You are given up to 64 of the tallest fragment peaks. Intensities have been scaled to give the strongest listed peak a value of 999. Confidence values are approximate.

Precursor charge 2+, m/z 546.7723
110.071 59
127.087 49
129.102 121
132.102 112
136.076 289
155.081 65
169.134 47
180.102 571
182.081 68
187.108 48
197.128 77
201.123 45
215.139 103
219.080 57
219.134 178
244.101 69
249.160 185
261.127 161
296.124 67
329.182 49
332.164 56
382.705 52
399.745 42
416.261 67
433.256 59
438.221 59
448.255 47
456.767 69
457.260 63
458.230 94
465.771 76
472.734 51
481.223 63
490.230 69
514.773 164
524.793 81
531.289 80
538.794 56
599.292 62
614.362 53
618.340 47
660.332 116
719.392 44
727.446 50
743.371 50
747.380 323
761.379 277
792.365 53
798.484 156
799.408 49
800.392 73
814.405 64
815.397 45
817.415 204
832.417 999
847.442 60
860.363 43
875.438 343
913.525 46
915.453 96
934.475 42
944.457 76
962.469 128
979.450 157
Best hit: IM[+15.9949]ATEDRQL
P(correct): 99%
Formula: C44H77N13O17S
Explained intensity: 38%
Protein match: Carbamoyl-phosphate synthase [ammonia], mitochondrial (CPS1, P31327)
Species: Homo sapiens
Observed mass: 1091.530 Da
Annotated peaks: [(832.417, "y7+"), (761.379, "y6+"), (514.773, "parent-CH4SO++"), (261.127, "b2+"), (979.450, "y8+"), (660.332, "y5+"), (132.102, "y1+"), (915.453, "y8-CH4SO+"), (458.230, "y8-CH4SO++"), (531.289, "y4+"), (197.128, "b2-CH4SO+"), (490.230, "y8++"), (416.261, "y3+"), (814.405, "y7-H2O+"), (481.223, "b8++"), (332.164, "b3+"), (743.371, "y6-H2O+"), (815.397, "y7-NH3+")]

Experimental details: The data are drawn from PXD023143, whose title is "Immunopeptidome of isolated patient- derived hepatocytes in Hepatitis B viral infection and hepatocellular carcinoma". Taxon: Homo sapiens. Conditions of this sample: extract: HLA-I bound peptides (immunoprecipitation). No protease was used to prepare these peptides. Instrument and fragmentation method: Orbitrap Fusion Lumos, HCD.